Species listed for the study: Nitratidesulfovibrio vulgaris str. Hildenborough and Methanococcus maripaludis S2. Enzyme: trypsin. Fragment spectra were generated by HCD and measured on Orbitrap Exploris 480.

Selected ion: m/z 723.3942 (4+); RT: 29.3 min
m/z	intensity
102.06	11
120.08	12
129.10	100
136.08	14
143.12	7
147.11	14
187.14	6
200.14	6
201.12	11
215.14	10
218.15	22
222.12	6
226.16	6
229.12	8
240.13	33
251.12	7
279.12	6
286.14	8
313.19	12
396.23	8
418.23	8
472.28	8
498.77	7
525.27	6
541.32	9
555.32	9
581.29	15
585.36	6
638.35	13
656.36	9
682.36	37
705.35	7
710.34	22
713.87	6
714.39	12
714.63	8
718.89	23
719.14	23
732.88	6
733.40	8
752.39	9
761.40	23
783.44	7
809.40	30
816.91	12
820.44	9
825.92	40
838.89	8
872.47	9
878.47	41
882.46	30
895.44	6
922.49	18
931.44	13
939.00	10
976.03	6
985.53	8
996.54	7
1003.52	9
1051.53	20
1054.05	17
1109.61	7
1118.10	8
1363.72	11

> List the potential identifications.
EKGVEIKTEILEGTPSKEIVEYAEAK (99%)

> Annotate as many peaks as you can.
- 102.06: a1+
- 129.10: y1-H2O+
- 136.08: immonium Y
- 147.11: y1+
- 200.14: y2-H2O+
- 201.12: y2-NH3+
- 218.15: y2+
- 229.12: internal VE
- 240.13: b2-H2O+
- 286.14: internal GVE
- 313.19: internal PSK
- 396.23: b4-H2O+
- 418.23: y4+
- 472.28: internal EIKT
- 498.77: b9-H2O++
- 525.27: b5-H2O+
- 555.32: b10-H2O++
- 581.29: y5+
- 638.35: b6-H2O+
- 656.36: b6+
- 682.36: y12++
- 710.34: y6+
- 718.89: p-H2O++++
- 719.14: p-NH3++++
- 732.88: y13++
- 752.39: y14-H2O++
- 761.40: y14++
- 783.44: y21+++
- 809.40: y7+
- 816.91: y15-H2O++
- 825.92: y15++
- 878.47: y24+++
- 882.46: y16++
- 922.49: y8+
- 939.00: y17++
- 976.03: b18-H2O++
- 996.54: b9-H2O+
- 1003.52: y18++
- 1051.53: y9+
- 1054.05: y19++
- 1109.61: b10-H2O+
- 1118.10: y20++
- 1363.72: y12+

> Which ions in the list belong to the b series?
b6.

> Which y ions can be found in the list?
y1, y2, y4, y5, y6, y7, y8, y9, y12, y13, y14, y15, y16, y17, y18, y19, y20, y21 and y24.

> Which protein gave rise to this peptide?
Universal stress protein (Usp) (MMP0585, Q6LZN9, Methanococcus maripaludis), residues 78 to 103.